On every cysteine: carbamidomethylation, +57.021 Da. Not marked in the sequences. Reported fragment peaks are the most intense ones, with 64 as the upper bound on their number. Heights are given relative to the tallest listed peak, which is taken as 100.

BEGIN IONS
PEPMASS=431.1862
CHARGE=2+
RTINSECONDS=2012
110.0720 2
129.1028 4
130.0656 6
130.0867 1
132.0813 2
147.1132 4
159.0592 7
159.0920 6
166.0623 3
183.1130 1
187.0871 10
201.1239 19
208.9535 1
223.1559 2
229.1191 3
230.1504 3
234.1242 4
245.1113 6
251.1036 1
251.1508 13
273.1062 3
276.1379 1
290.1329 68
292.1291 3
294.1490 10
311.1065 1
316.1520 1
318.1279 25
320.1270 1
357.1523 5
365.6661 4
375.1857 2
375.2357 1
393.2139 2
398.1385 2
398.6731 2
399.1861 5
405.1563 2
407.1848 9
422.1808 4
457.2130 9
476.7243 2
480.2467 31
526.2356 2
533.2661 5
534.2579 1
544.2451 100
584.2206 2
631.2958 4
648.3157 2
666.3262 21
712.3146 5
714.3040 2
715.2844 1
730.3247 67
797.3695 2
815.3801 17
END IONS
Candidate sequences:
  MWSYM(+15.99)K (very strong, 99%)
Calculated monoisotopic mass: 860.3561 Da
Error: +2.0 ppm
Source protein: Glutamate receptor 3 (GRIA3, P42263)
Residues: 702-707
Observed mass: 860.358 Da
Residues whose order the peaks leave open: none
What each peak is:
mz,ion
544.2451,y4
290.1329,a2
730.3247,y5
480.2467,y4-CH4SO
318.1279,b2
666.3262,y5-CH4SO
294.1490,y2
457.2130,y3
159.0920,imm(W)
712.3146,y5-H2O
399.1861,p-CH4SO²⁺
357.1523,y5-NH3²⁺
422.1808,p-H2O²⁺
129.1028,y1-H2O
147.1132,y1
365.6661,y5²⁺
230.1504,y2-CH4SO
526.2356,y4-H2O
393.2139,y3-CH4SO
398.1385,internal SYM(+15.99)
584.2206,internal WSYM(+15.99)
405.1563,b3
130.0867,y1-NH3
276.1379,y2-H2O
311.1065,internal YM(+15.99)
251.1036,internal SY

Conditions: Species of origin: Homo sapiens. The enzyme used for digestion was trypsin. Fragmentation: HCD.